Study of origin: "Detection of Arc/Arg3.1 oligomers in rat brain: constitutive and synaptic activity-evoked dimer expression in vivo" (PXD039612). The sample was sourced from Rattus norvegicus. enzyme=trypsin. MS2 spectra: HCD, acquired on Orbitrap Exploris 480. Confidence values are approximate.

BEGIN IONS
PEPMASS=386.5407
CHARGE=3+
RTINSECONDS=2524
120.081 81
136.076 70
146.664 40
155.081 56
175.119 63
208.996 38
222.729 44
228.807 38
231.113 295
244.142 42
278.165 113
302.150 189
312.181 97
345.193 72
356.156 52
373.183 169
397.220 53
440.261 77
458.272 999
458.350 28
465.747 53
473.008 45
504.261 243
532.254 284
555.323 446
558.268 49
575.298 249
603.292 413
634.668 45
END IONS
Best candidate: unknown
Precursor neutral mass: 1156.600 Da